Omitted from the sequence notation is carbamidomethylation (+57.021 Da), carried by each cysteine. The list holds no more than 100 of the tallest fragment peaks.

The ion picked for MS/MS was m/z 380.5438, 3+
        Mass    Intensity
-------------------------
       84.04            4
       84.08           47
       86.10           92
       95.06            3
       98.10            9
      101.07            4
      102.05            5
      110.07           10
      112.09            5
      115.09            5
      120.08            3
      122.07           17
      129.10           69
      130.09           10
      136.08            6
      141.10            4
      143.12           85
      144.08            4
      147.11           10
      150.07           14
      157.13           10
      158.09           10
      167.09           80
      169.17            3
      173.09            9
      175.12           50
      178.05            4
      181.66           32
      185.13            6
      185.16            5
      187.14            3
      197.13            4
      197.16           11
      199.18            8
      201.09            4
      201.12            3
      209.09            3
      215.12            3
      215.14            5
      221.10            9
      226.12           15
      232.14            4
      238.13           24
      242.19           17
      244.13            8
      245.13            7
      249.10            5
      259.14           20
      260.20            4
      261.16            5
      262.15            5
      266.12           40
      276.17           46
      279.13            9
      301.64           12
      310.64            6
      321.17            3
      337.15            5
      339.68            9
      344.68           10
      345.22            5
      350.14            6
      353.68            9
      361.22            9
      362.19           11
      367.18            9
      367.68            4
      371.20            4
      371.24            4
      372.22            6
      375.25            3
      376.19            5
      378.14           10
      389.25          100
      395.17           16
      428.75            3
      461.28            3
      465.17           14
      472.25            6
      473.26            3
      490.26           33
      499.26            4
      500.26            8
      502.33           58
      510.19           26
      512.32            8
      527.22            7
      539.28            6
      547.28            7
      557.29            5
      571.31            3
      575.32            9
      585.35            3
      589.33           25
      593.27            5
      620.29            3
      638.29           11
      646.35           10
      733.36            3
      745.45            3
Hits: unknown
Neutral mass: 1138.610 Da

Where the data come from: Sample from Mus musculus. Sample conditions: material: keratinocytes; genotype: Cre-inducible TurboID-MAP3K1 transgenic. Enzymatic digestion was performed using trypsin. MS/MS on Orbitrap Eclipse, fragmentation by HCD.